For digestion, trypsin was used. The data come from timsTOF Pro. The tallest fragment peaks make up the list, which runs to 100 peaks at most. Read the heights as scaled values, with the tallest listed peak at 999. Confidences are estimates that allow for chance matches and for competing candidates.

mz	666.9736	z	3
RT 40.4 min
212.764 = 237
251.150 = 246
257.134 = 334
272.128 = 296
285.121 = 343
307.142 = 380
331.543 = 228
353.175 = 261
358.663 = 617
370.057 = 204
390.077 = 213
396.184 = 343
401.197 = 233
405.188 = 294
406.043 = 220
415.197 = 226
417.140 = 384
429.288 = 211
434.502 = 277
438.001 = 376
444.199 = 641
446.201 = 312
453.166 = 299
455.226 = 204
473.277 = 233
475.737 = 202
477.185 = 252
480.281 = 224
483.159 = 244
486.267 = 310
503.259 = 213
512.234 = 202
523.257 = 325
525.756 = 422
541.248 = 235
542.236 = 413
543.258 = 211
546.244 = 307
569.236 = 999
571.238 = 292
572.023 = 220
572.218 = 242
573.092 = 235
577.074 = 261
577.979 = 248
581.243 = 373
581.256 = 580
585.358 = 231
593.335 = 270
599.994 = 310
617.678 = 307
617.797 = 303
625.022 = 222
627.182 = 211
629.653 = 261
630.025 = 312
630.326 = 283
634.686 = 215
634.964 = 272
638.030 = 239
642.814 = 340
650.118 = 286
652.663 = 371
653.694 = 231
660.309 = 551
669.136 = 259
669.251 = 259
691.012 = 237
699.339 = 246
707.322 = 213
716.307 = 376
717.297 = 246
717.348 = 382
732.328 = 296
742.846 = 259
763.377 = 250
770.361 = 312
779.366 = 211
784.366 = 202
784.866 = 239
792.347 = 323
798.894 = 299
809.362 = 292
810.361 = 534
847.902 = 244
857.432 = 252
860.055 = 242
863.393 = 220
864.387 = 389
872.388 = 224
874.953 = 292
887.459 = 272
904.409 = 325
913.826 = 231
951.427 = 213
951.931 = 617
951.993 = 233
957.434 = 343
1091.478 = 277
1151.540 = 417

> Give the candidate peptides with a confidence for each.
PGNYHFLFDVDLHHC[+57.0215]K, firm

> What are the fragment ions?
569.24 b5, 444.20 y3, 358.66 b6(2+), 581.26 y4, 307.14 y2, 716.31 b6, 285.12 b5(2+), 396.18 y6-H2O(2+), 792.35 y6-NH3, 446.20 y7-NH3(2+), 546.24 b9(2+), 405.19 y6(2+), 809.36 y6, 1091.48 b9, 784.87 y12(2+) iso1, 541.25 a5, 415.20 b7(2+), 707.32 y11-NH3(2+), 951.43 y15(2+), 512.23 y8(2+), 784.37 y12(2+)

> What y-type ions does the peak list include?
y2, y3, y4, y6, y8, y12 and y15.

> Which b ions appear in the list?
b5, b6, b7 and b9.